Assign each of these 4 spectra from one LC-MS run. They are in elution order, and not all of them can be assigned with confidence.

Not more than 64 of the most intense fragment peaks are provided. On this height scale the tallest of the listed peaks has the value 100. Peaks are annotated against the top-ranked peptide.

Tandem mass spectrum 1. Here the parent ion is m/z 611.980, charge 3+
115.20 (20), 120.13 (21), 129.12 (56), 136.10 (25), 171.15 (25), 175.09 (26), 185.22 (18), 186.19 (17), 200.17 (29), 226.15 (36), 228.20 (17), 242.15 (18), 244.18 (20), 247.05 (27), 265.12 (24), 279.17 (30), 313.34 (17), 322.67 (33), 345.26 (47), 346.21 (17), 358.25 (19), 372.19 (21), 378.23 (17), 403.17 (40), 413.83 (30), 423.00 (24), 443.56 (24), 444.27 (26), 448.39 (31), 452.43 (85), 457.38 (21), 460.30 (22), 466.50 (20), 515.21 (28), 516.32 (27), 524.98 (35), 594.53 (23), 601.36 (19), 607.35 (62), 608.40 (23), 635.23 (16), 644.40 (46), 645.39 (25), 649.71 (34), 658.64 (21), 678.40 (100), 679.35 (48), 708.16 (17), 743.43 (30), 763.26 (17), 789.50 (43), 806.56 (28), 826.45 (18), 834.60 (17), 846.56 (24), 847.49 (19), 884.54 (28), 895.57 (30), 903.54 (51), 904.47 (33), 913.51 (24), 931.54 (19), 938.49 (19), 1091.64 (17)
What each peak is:
175.09	y1 +R
345.26	y3 +GL
460.30	y4 +D
607.35	y5 +F
678.40	y6 +A
806.56	y7 +Q
903.54	y8 +P
452.43	y8^2
1091.64	y10 +TS
279.17	b2 +[Formyl]-HL
378.23	b3 +V
644.40	b5 +HE
322.67	b5^2
743.43	b6 +V
372.19	b6^2
423.00	b7^2 +T
931.54	b8 +S
466.50	b8^2
913.51	b8-H2O
457.38	b8-H2O^2
515.21	b4 or b9^2
120.13	imm F
608.40	y5 M+1
645.39	b5 M+1
679.35	y6 M+1
904.47	y8 M+1
First choice: [Formyl]-HLVHEVTSPQAFDGLR
Reliability: 0.65

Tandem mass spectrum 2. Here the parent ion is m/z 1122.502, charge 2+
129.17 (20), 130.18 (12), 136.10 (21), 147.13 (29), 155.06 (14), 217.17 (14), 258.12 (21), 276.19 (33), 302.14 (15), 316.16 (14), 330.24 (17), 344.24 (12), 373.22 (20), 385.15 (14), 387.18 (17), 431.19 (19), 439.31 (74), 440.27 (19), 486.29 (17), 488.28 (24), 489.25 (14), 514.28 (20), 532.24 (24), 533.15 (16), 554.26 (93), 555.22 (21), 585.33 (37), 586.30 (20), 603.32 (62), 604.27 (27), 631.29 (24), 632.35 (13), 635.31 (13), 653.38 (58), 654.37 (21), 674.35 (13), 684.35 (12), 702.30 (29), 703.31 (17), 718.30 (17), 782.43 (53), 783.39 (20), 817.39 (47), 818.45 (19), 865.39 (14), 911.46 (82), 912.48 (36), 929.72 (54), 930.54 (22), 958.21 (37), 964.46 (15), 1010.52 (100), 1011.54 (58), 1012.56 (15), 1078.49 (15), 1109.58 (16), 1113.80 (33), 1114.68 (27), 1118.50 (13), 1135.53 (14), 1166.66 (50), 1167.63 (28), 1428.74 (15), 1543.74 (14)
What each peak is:
147.13	y1 +K
276.19	y2 +E
439.31	y3 +Y
554.26	y4 +D
653.38	y5 +V
782.43	y6 +E
911.46	y7 +E
1010.52	y8 +V
1109.58	y9 +V
1166.66	y10 +G
929.72	y16^2
958.21	y17^2 +G
330.24	b3 +VN[Deamidated]D
387.18	b4 +G
631.29	b6 +PF
702.30	b7 +A
817.39	b8 +D
964.46	b9 +F
1078.49	b10 +N
1135.53	b11 +G
129.17	y1-H2O
258.12	y2-H2O
635.31	y5-H2O
684.35	b7-H2O
1118.50	b11-NH3
302.14	a3
603.32	a6
674.35	a7
1113.80	prec-H2O^2
136.10	imm Y
440.27	y3 M+1
555.22	y4 M+1
632.35	b6 M+1
654.37	y5 M+1
783.39	y6 M+1
818.45	b8 M+1
912.48	y7 M+1
1011.54	y8 M+1
1167.63	y10 M+1
First choice: VN[Deamidated]DGPFADFNGVVEEVDYEK
Reliability: 0.95
Modified residues: deamidation on N2
Elemental formula: C100H142N22O37
Calculated monoisotopic mass: 2242.9906 Da
Residues whose order the peaks leave open: V1-D3, P5-F6

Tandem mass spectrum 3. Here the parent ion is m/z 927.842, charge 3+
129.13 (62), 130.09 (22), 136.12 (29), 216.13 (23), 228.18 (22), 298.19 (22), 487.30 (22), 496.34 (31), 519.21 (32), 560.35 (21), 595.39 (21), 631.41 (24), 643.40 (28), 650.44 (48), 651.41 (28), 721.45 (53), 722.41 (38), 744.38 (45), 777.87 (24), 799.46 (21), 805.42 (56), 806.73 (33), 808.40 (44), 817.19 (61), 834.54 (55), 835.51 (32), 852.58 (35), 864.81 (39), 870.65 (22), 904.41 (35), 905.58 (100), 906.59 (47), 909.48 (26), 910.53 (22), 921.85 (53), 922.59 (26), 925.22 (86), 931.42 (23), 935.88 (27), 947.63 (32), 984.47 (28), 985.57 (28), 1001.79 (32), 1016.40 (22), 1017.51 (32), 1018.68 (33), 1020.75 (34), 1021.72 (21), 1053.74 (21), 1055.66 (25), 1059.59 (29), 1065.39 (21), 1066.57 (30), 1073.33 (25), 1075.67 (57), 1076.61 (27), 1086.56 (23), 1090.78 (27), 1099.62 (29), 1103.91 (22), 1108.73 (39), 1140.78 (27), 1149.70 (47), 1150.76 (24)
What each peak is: no assignments
First choice: unidentified

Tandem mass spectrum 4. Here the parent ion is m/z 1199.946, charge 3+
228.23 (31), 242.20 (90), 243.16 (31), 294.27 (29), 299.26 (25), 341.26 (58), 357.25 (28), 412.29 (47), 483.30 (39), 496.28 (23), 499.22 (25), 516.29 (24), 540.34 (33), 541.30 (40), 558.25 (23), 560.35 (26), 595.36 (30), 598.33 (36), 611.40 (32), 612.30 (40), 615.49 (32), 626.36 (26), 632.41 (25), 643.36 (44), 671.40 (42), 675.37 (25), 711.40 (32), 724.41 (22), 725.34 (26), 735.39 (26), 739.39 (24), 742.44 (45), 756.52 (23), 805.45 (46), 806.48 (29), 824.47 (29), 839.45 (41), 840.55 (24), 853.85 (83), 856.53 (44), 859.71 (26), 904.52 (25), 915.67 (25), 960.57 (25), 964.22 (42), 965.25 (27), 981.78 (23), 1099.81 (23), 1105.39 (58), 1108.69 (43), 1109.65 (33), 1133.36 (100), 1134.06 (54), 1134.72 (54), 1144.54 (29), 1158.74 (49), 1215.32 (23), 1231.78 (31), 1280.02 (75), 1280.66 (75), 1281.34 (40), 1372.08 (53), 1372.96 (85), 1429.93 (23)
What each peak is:
964.22	y17^2
1133.36	y21^2
1280.02	y24^2 +PPV
853.85	y24^3
1372.08	y26^2 +PS
242.20	b2 +LQ
341.26	b3 +V
412.29	b4 +A
483.30	b5 +A
540.34	b6 +G
671.40	b7 +M
742.44	b8 +A
856.53	b9 +N
805.45	y7-H2O
724.41	b8-H2O
725.34	b8-NH3
839.45	b9-NH3
643.36	y17^3 or a7
840.55	b9-NH3 M+1
First choice: LQVAAGMANPSPPVGPALGQQGVNIMEFCK[+42.0470]AFNAK
Reliability: 0.20
Other candidates: LQVAAGMANPSPPVGPALGQQGVNIMEFCKAFNAK[+42.0470], 0.15
Same sequence; the site is what is uncertain.

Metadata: Enzyme: trypsin. Instrument: Orbitrap Fusion, HCD. Low-resolution MS/MS; allow 0.5 m/z on fragment masses.